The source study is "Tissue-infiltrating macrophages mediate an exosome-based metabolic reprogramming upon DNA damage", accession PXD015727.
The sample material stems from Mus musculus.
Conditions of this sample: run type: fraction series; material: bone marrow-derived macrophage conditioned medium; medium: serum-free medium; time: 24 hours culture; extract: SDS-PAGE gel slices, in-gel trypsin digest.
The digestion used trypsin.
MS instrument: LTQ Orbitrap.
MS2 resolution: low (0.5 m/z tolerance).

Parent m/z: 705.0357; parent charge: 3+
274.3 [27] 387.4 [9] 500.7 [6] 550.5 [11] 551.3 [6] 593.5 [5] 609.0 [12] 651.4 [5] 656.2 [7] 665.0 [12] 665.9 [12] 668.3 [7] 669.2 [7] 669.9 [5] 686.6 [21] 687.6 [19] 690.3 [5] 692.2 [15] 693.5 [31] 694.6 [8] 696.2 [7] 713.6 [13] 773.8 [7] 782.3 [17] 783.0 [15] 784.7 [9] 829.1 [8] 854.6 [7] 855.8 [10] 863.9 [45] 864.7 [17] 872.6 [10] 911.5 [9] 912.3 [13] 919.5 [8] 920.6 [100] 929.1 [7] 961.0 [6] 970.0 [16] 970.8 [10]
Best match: [+57.0215]-QALSPDM[+15.9949]LATDLAYYLVR (65%); other (35%)
Measured neutral mass: 2112.085 Da
Interpreted peaks: 920.6 is b16^2+; 863.9 is b15^2+; 274.3 is y2; 782.3 is b14^2+; 970.0 is b17^2+; 692.2 is b13-H2O^2+; 713.6 is y5; 609.0 is b11^2+; 550.5 is y4; 872.6 is y15^2+; 387.4 is y3; 911.5 is b8-H2O or b16-H2O^2+; 829.1 is y14^2+; 929.1 is y16^2+; 961.0 is b17-H2O^2+; 651.4 is b6-H2O